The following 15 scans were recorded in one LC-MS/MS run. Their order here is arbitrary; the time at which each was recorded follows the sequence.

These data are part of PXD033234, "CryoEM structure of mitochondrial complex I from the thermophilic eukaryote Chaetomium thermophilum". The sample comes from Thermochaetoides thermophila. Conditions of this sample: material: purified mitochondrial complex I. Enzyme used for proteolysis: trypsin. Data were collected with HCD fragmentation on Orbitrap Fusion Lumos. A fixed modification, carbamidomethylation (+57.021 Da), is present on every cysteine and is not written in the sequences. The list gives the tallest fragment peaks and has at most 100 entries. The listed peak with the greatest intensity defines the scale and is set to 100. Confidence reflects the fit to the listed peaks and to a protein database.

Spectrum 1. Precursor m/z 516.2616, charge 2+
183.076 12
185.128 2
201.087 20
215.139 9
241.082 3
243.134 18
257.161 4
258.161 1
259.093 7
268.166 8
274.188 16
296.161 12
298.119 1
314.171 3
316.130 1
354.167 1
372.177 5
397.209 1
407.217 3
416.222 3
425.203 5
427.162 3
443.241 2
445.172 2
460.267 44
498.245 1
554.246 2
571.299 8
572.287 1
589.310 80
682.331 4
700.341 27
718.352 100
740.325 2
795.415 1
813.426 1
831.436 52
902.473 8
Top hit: EALEEWVR
How sure: 0.99
Assignments: 718.352 y5, 589.310 y4, 831.436 y6, 460.267 y3, 700.341 y5-H2O, 201.087 b2, 243.134 int LE, 274.188 y2, 296.161 b3-H2O, 183.076 b2-H2O, 215.139 int LE-CO, 902.473 y7, 571.299 y4-H2O, 259.093 int EE, 425.203 b4-H2O, 372.177 int LEE, 257.161 y2-NH3, 416.222 y6++, 427.162 int EEW-H2O, 241.082 int EE-H2O, 407.217 y6-H2O++, 314.171 b3, 443.241 y3-NH3, 554.246 b5-H2O, 185.128 int AL, 740.325 b6-H2O, 445.172 int EEW, 813.426 y6-H2O, 316.130 int EW, 354.167 int LEE-H2O, 572.287 y4-NH3, 298.119 int EW-H2O
Recorded at 36.5 min

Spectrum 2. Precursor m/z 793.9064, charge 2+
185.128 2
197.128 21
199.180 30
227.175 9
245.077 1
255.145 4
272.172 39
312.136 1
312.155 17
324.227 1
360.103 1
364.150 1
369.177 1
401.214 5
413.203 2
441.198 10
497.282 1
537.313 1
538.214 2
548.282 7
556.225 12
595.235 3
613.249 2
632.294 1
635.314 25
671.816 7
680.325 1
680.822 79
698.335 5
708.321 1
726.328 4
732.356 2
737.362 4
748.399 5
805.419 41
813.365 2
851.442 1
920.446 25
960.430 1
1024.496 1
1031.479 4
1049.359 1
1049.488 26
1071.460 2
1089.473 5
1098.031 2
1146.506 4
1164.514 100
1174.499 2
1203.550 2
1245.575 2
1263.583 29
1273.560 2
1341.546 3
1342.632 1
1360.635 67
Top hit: IIPVDEDGLSFEPR
How sure: 0.99
Assignments: 1164.514 y10, 680.822 y12++, 1360.635 y12, 805.419 y7, 272.172 y2, 199.180 a2, 1263.583 y11, 1049.488 y9, 635.314 y5, 920.446 y8, 197.128 int PV, 312.155 int PVD, 556.225 int PVDED, 441.198 int PVDE, 227.175 b2, 671.816 y12-H2O++, 548.282 y4, 748.399 y6, 401.214 y3, 737.362 y13++, 1031.479 y9-H2O, 255.145 y2-NH3, 1146.506 y10-H2O, 613.249 int PVDEDG, 1245.575 y11-H2O, 1342.632 y12-H2O, 245.077 int DE, 632.294 y11++, 360.103 int DED, 364.150 int SFE, 324.227 b3
Recorded at 42.4 min

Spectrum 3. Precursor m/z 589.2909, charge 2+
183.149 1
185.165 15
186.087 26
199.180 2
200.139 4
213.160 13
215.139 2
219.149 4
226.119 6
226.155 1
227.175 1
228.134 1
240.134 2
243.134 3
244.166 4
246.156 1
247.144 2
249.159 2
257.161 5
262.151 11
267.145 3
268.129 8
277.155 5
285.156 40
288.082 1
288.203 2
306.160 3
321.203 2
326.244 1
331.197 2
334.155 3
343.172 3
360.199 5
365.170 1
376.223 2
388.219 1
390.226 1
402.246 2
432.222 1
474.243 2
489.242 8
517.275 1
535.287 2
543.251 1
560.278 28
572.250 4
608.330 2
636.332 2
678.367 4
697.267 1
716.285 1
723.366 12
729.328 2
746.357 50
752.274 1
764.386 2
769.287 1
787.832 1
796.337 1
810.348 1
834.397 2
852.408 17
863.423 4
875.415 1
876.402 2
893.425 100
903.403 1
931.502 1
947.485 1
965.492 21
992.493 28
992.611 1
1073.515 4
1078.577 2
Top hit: NAVFWAENAR
How sure: 0.99
Assignments: 893.425 y7, 746.357 y6, 285.156 b3, 992.493 y8, 560.278 y5, 186.087 b2, 489.242 y4, 268.129 b3-NH3, 360.199 y3, 257.161 a3, 219.149 int VF-CO, 334.155 int FW, 267.145 b3-H2O, 306.160 int FW-CO, 343.172 y3-NH3, 876.402 y7-NH3, 247.144 int VF, 729.328 y6-NH3, 246.156 y2, 432.222 b4, 543.251 y5-NH3, 875.415 y7-H2O, 365.170 y6-NH3++
Recorded at 36.1 min

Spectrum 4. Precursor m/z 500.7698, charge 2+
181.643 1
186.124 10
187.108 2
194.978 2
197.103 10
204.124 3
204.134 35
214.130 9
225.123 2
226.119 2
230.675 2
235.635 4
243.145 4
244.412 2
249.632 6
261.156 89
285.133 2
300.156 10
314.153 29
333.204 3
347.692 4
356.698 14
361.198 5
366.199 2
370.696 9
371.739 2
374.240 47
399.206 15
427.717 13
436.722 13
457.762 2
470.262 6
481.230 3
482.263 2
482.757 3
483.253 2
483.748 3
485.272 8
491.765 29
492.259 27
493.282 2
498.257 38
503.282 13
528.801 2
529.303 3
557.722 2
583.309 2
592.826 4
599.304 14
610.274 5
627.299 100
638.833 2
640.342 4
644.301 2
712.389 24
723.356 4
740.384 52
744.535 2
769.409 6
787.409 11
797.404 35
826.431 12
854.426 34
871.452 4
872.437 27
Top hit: GRFHEIGGK
How sure: 0.99
Assignments: 627.299 b5, 261.156 y3, 740.384 b6, 374.240 y4, 498.257 b4, 204.134 y2, 797.404 b7, 854.426 b8, 314.153 b5++, 491.765 precursor-H2O++, 492.259 precursor-NH3++, 712.389 a6, 399.206 b7++, 599.304 a5, 427.717 b8++, 503.282 y5, 826.431 a8, 787.409 y7, 197.103 b2-NH3, 300.156 int EIG, 186.124 y2-H2O, 214.130 b2, 370.696 b6++, 485.272 y5-H2O, 769.409 a7, 470.262 a4, 249.632 b4++, 610.274 b5-NH3, 361.198 b3, 640.342 y6, 243.145 y3-H2O, 723.356 b6-NH3, 481.230 b4-NH3, 333.204 a3, 187.108 y2-NH3, 285.133 int FH
Recorded at 21.3 min

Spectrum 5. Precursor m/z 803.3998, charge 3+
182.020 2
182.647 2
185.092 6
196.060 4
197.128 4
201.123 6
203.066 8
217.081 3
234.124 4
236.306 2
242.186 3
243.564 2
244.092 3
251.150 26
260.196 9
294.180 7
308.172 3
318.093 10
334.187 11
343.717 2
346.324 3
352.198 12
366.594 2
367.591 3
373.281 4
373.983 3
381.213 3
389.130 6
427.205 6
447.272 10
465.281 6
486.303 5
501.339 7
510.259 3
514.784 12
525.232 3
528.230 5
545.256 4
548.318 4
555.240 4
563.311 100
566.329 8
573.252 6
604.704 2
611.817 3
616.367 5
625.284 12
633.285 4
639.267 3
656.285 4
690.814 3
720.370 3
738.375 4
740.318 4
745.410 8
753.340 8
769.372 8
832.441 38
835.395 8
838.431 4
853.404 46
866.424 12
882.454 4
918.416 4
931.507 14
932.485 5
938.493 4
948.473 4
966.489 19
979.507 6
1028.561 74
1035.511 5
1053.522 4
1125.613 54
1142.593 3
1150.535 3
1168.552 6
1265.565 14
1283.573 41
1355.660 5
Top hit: IHTITGDDLSDDPPVSEDQLIK
How sure: 0.99
Assignments: 563.311 y10++, 1028.561 y9, 1125.613 y10, 853.404 b8, 1283.573 b12, 832.441 y7, 251.150 b2, 966.489 b9, 1265.565 b12-H2O, 931.507 y8, 352.198 b3, 514.784 y9++, 625.284 int PPVSED, 334.187 b3-H2O, 318.093 int SDD, 447.272 b4-H2O, 260.196 y2, 745.410 y6, 566.329 b5, 835.395 b8-H2O, 203.066 int SD, 294.180 int PPV, 501.339 y4, 389.130 int TGDD, 1168.552 b11, 465.281 b4, 427.205 b8++, 201.123 int LS, 1035.511 b10-H2O, 616.367 y5, 528.230 int PVSED, 1355.660 y12, 938.493 a9, 1053.522 b10, 738.375 b7, 197.128 int PV, 656.285 int PVSEDQ, 548.318 b5-H2O, 948.473 b9-H2O, 633.285 b12-H2O++, 373.281 y3, 1150.535 b11-H2O, 510.259 int PPVSE, 381.213 int PPVS, 690.814 b13++, 217.081 int SE, 244.092 int DQ, 720.370 b7-H2O, 242.186 y2-H2O, 611.817 y11-H2O++
Recorded at 38.7 min

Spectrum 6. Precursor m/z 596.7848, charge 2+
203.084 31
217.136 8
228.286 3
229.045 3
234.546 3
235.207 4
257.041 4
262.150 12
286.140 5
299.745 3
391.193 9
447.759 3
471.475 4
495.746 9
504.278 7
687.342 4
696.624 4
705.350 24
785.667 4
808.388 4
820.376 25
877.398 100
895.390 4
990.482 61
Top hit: AMLGDSNLESR
How sure: 0.99
Assignments: 877.398 y8, 990.482 y9, 203.084 b2, 820.376 y7, 705.350 y6, 262.150 y2, 391.193 y3, 495.746 y9++, 504.278 y4, 286.140 int LGD, 687.342 y6-H2O
Recorded at 30.2 min

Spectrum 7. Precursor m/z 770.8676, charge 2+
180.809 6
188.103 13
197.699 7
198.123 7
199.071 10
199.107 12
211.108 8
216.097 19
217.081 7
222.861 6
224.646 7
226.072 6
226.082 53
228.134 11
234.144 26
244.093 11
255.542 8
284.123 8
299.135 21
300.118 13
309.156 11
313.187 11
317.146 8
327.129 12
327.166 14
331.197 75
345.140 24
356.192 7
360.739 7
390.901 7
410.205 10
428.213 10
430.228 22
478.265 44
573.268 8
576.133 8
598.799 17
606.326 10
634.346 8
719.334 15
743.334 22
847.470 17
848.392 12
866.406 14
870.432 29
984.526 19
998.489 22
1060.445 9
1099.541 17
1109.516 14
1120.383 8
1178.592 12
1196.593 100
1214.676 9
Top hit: [+42.0106]-SNTPTQTYQFPSK
How sure: 0.99
Assignments: 1196.593 y10, 331.197 y3, 226.082 b2-H2O, 478.265 y4, 870.432 y7, 234.144 y2, 345.140 b3, 998.489 y8, 216.097 a2, 598.799 y10++, 1099.541 y9, 719.334 int PTQTYQ, 327.166 int PTQ, 1178.592 y10-H2O, 199.107 int TP, 327.129 b3-H2O, 244.093 b2, 309.156 int PTQ-H2O, 313.187 y3-H2O, 606.326 y5, 428.213 int TPTQ, 317.146 a3
Recorded at 36.0 min

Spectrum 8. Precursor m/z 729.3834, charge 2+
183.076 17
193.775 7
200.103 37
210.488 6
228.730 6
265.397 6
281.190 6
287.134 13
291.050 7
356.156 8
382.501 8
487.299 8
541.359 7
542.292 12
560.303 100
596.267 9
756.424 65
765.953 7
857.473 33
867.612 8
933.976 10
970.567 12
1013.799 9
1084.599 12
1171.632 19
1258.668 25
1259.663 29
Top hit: AQSSGGLTPVPTQSK
How sure: 0.99
Assignments: 560.303 y5, 756.424 y7, 200.103 b2, 857.473 y8, 1259.663 y13 M+1, 1258.668 y13, 1171.632 y12, 183.076 b2-NH3, 287.134 b3, 1084.599 y11, 542.292 y5-H2O, 356.156 b4-H2O
Recorded at 27.6 min

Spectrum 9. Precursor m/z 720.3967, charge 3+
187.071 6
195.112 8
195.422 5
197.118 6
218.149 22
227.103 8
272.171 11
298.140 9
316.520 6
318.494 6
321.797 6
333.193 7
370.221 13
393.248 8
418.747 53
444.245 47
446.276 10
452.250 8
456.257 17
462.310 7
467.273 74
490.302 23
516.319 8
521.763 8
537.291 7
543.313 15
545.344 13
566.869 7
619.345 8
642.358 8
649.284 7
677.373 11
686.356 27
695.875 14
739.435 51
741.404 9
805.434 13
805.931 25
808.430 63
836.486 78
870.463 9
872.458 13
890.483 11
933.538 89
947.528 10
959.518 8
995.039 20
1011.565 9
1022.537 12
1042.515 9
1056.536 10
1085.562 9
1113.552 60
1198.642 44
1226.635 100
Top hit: GIADELADRTALPPPVVPEAK
How sure: 0.99
Assignments: 1226.635 b12, 933.538 y9, 836.486 y8, 467.273 y9++, 1113.552 b11, 418.747 y8++, 739.435 y7, 444.245 y4, 1198.642 a12, 490.302 int PPPVV, 218.149 y2, 995.039 y19++, 456.257 int LADR, 543.313 y5, 370.221 y7++, 298.140 int PEA, 1042.515 b10, 1085.562 a11, 227.103 int PE, 195.112 int PP, 619.345 int PPVVPE, 393.248 int PPVV, 959.518 y18++, 521.763 b10++, 187.071 int AD
Recorded at 41.9 min

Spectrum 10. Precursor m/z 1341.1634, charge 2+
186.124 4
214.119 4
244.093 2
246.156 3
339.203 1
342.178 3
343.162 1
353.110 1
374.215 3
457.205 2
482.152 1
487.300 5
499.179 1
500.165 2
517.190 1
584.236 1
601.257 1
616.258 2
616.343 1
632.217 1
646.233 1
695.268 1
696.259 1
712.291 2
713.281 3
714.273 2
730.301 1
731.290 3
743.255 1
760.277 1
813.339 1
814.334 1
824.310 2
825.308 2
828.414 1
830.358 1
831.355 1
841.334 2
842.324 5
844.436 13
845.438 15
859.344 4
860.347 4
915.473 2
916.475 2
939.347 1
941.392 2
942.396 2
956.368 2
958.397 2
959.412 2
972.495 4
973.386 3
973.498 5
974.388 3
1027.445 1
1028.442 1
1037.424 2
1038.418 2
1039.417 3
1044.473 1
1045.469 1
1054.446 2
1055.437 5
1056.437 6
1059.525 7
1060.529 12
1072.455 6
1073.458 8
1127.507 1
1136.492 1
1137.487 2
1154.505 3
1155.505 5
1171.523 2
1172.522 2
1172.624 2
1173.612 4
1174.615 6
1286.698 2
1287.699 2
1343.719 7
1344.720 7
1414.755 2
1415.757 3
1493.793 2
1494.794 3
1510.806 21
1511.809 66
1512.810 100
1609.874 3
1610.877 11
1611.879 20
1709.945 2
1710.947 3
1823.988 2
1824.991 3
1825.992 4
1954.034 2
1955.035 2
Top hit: NVQDGSEENVVPAGLISGAPMELQAR
How sure: 0.99
Assignments: 1510.806 y15, 844.436 y7, 1059.525 y10, 1072.455 b10, 1056.437 b10-NH3 M+1, 1055.437 b10-NH3, 842.324 b8-NH3, 487.300 y4, 186.124 a2, 214.119 b2, 972.495 y9, 860.347 b8 M+1, 859.344 b8, 1154.505 b11-NH3, 1609.874 y16, 374.215 y3, 974.388 b9 M+1, 342.178 b3, 713.281 b7-NH3, 246.156 y2, 973.386 b9, 956.368 b9-NH3, 1172.522 b11 M+1, 1171.523 b11, 841.334 b8-H2O, 1493.793 y15-NH3, 457.205 b4, 1054.446 b10-H2O, 915.473 y8, 712.291 b7-H2O, 616.343 y5, 831.355 a8, 584.236 b6-NH3, 730.301 b7, 343.162 int VQD, 339.203 int PAGL, 601.257 b6
Recorded at 46.3 min

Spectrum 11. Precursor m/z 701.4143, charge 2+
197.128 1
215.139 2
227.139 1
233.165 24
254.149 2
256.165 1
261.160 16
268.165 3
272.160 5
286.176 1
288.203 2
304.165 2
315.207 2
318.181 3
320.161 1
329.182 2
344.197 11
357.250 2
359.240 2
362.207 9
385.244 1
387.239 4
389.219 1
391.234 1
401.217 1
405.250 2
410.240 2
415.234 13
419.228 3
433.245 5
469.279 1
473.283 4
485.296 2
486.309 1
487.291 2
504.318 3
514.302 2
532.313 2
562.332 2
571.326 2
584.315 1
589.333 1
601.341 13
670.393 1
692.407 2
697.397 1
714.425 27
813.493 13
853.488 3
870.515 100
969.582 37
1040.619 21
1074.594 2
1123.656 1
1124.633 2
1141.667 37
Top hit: FLTAVGVLQNALR
How sure: 0.99
Assignments: 870.515 y8, 1141.667 y11, 969.582 y9, 714.425 y6, 233.165 a2, 1040.619 y10, 261.160 b2, 415.234 b4-H2O, 813.493 y7, 601.341 y5, 344.197 b3-H2O, 362.207 b3, 433.245 b4, 272.160 int TAV, 473.283 y4, 504.318 a5, 853.488 y8-NH3, 268.165 int LTA-H2O, 1124.633 y11-NH3, 562.332 y11-H2O++, 514.302 b5-H2O, 571.326 b6-H2O, 359.240 y3, 329.182 int TAVG, 485.296 y9++, 288.203 y2, 532.313 b5, 692.407 precursor-H2O++, 405.250 a4, 215.139 int LT, 254.149 int TAV-H2O, 589.333 b6, 385.244 int LTAV, 584.315 y5-NH3, 670.393 b7-H2O, 256.165 int VGV, 197.128 int LT-H2O, 1123.656 y11-H2O, 697.397 y6-NH3, 286.176 int LTA
Recorded at 49.5 min

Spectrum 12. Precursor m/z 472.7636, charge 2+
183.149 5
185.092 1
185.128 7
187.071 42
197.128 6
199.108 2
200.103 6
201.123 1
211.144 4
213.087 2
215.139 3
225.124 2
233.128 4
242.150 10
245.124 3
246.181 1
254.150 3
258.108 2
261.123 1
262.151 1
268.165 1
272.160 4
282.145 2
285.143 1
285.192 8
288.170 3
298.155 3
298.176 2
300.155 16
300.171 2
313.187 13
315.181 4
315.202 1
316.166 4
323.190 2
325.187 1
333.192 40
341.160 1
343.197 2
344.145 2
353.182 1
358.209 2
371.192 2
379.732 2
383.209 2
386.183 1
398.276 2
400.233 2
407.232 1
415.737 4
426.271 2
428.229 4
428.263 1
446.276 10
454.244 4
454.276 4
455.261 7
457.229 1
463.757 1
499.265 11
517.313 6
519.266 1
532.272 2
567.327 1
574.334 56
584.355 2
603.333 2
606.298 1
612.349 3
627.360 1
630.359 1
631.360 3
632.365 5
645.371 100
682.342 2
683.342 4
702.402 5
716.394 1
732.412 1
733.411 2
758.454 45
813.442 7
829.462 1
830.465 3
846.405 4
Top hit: GEIAGALWK
How sure: 0.99
Assignments: 645.371 y6, 574.334 y5, 758.454 y7, 187.071 b2, 333.192 y2, 300.155 b3, 313.187 int IAGA, 242.150 int IAG, 446.276 y3, 185.128 int IA, 200.103 int AGA, 517.313 y4, 272.160 a3, 316.166 y2-NH3, 428.229 int GALW, 315.181 y2-H2O, 379.732 y7++, 300.171 int LW, 282.145 b3-H2O, 323.190 y6++, 371.192 b4, 343.197 a4, 463.757 precursor-H2O++, 428.263 y3-H2O, 353.182 b4-H2O
Recorded at 36.8 min

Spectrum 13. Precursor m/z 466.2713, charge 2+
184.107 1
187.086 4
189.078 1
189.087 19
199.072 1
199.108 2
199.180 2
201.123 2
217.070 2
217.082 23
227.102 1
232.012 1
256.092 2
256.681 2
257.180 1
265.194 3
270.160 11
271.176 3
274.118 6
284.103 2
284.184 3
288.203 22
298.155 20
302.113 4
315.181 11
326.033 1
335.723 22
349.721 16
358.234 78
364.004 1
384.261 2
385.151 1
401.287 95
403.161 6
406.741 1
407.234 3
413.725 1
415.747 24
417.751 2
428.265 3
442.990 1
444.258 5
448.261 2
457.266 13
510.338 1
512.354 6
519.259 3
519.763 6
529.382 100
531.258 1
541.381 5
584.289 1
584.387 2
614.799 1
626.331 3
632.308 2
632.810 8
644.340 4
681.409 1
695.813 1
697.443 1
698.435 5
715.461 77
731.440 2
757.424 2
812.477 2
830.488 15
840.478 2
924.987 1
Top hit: TDWKIIR
How sure: 0.99
Assignments: 529.382 y4, 401.287 y3, 358.234 y5++, 715.461 y5, 415.747 y6++, 217.082 b2, 288.203 y2, 189.087 a2, 349.721 y5-NH3++, 830.488 y6, 457.266 precursor-H2O++, 315.181 int WK, 512.354 y4-NH3, 274.118 int DW-CO, 403.161 b3, 698.435 y5-NH3, 302.113 int DW, 644.340 b5, 626.331 b5-H2O, 428.265 int WKI, 407.234 y6-NH3++, 265.194 y4++, 271.176 y2-NH3, 384.261 y3-NH3, 757.424 b6, 256.681 y4-NH3++, 812.477 y6-H2O, 531.258 b4, 406.741 y6-H2O++, 199.072 b2-H2O, 385.151 b3-H2O
Recorded at 31.3 min

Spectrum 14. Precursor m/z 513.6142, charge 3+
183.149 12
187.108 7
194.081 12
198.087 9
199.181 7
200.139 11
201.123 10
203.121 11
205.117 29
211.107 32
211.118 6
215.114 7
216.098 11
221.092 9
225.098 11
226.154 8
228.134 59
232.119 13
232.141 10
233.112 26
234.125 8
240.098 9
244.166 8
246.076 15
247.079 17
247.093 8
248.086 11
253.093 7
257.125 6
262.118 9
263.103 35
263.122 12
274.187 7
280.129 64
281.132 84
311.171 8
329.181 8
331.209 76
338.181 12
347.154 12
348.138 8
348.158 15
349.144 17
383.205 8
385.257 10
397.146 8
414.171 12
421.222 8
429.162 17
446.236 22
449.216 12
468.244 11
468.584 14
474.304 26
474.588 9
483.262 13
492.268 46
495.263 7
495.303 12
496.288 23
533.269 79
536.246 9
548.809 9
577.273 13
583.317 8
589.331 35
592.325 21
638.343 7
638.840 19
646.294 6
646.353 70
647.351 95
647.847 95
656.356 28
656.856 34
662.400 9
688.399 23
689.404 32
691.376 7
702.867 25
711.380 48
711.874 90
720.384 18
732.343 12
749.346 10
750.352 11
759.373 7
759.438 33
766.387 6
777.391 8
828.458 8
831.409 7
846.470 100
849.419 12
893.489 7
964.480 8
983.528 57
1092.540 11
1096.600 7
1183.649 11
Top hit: VQQSIHSLLSDVGR
How sure: 0.99
Assignments: 846.470 y8, 647.847 y12-NH3++, 647.351 y12-H2O++, 711.874 y13-NH3++, 533.269 y5, 331.209 y3, 646.353 y6, 228.134 b2, 983.528 y9, 711.380 y13-H2O++, 492.268 y9++, 656.856 y12++ M+1, 759.438 y7, 211.107 b2-NH3, 656.356 y12++, 446.236 y4, 592.325 y11++, 720.384 y13++, 483.262 y9-H2O++, 338.181 b3-H2O, 200.139 a2, 1183.649 y11, 216.098 int QS, 225.098 int HS, 201.123 int SI, 232.141 y2, 548.809 y10++, 198.087 int QS-H2O, 311.171 int QSI-H2O, 828.458 y8-H2O, 583.317 y11-H2O++, 329.181 int QSI, 893.489 b8, 215.114 y2-NH3, 257.125 int QQ
Likely co-fragmented peptide: KSPYGESVVDSLVR (3+, m/z 512.61): 274.187 y2, 474.304 y4, 589.331 y5, 688.399 y6, 749.346 b7
Recorded at 36.1 min

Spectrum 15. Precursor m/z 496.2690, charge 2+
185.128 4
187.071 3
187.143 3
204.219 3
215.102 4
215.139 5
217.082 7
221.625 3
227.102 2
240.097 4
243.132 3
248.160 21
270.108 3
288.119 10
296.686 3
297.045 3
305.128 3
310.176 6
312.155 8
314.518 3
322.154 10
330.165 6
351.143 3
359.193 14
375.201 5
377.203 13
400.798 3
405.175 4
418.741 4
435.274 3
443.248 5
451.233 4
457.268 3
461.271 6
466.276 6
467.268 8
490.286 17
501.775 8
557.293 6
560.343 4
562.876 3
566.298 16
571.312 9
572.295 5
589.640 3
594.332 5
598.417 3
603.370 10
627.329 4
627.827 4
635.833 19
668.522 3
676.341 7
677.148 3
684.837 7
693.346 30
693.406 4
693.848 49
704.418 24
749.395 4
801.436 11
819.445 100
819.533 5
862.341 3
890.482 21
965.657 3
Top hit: TADTLLETK
How sure: 0.99
Assignments: 819.445 y7, 704.418 y6, 890.482 y8, 248.160 y2, 490.286 y4, 359.193 y3-H2O, 377.203 y3, 801.436 y7-H2O, 603.370 y5, 288.119 b3, 312.155 int DTL-H2O, 217.082 int DT, 330.165 int DTL, 215.139 int TL, 443.248 int DTLL, 457.268 int TLLE, 187.143 int TL-CO, 243.132 int LE, 187.071 int AD, 270.108 b3-H2O
Recorded at 29.8 min